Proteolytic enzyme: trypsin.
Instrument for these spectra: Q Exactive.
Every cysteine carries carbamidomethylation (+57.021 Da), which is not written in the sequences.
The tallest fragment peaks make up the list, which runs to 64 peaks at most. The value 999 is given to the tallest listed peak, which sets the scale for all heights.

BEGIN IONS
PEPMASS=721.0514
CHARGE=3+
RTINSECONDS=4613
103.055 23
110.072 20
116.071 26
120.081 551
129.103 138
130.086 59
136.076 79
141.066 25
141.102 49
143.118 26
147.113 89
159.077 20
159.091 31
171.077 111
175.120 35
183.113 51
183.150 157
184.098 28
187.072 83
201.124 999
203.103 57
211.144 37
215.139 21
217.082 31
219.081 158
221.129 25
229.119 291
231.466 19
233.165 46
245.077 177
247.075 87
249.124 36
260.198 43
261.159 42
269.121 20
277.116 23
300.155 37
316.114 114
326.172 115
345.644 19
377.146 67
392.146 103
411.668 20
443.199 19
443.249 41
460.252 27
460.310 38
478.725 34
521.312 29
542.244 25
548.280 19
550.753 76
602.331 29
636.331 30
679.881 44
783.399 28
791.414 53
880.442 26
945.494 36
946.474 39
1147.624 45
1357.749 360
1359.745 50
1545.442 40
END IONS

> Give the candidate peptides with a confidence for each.
DLADEFLPIDLKDTDSLIK (secure)

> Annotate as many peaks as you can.
120.081 is imm. F; 129.103 is y1-18; 130.086 is y1-17; 147.113 is y1; 159.077 is internal-AD-28; 183.150 is internal-LP-28; 187.072 is internal-AD; 201.124 is a2; 211.144 is internal-LP; 217.082 is internal-DT; 229.119 is b2; 233.165 is internal-FL-28; 245.077 is internal-DE; 249.124 is internal-EF-28; 260.198 is y2; 261.159 is internal-FL; 277.116 is internal-EF; 300.155 is b3; 316.114 is internal-ADE; 326.172 is internal-PID; 392.146 is internal-DEF; 460.252 is y8^2; 460.310 is y4; 791.414 is y7; 1147.624 is y10; 1357.749 is y12